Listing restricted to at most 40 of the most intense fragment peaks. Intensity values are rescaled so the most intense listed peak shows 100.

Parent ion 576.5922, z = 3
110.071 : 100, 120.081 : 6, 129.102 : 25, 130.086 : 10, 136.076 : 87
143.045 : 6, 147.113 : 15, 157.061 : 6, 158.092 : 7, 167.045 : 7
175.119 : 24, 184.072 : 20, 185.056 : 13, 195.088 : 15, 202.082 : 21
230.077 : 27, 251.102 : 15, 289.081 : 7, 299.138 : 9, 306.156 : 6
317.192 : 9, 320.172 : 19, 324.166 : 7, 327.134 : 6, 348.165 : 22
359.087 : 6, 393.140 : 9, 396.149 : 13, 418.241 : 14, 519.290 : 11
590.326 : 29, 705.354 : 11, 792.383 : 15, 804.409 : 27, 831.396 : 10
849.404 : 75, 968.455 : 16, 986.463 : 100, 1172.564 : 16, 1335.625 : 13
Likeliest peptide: NDYYSVHGSDATTAAR
Posterior probability: 99%
Competing matches: none found
Mods: none | Chemical formula: C72H106N22O28 | Theoretical neutral mass: 1726.7547 Da | Mass error: +0.0 ppm | Measured neutral mass: 1726.755 Da | Order not shown by the fragments: N1-D2, S5-V6
Interpreted peaks:
y1	175.119
y3	317.192
y4	418.241
y5	519.290
y6	590.326
y7	705.354
y8	792.383
y9	849.404
y10	986.463
y12	1172.564
y13	1335.625
b2	230.077
b3	393.140
y1-NH3	158.092
y9-H2O	831.396
y10-H2O	968.455
a2	202.082
int HG	195.088
int YS	251.102
int YY-CO	299.138
int SVH-H2O	306.156
int SVH	324.166
int YY	327.134
imm H	110.071
imm Y	136.076

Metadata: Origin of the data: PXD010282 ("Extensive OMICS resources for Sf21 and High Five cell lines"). The study's record names Spodoptera frugiperda and Trichoplusia ni. The sample: strain: Sf21; material: cells; extract: tryptic peptides, high pH reversed-phase prefractionated; method: MaxQuant Andromeda peak list, HCD FTMS. Digestion protease: trypsin. Where isotope peaks gave a fragment's charge, it was converted to its singly charged m/z.